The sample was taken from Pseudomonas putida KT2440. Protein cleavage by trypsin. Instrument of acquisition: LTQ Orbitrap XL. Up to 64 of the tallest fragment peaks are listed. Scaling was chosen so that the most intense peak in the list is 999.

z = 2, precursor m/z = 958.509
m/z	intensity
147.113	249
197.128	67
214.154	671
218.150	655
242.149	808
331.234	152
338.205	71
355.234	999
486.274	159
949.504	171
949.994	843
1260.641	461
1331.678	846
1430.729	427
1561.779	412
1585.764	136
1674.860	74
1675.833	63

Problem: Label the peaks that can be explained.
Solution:
147.11,y1
218.15,y2
331.23,y3
1260.64,y10
1331.68,y11
1430.73,y12
1561.78,y13
1674.86,y14
242.15,b2
355.23,b3
486.27,b4
1585.76,b13
338.21,b3-NH3
214.15,a2
949.50,p-H2O++
949.99,p-NH3++

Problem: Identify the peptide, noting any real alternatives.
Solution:
  QLLMVAGFDRYYQIAK | 99%

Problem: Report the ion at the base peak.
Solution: m/z 355.234 is b3: the first 3 residues (QLL), charge 1+.

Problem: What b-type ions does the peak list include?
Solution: b2, b3, b4 and b13.

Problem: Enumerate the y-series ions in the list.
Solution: y1, y2, y3, y10, y11, y12, y13 and y14.

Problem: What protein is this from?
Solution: Aspartate--tRNA(Asp/Asn) ligase (aspS, Q88NJ4), residues 202 to 217.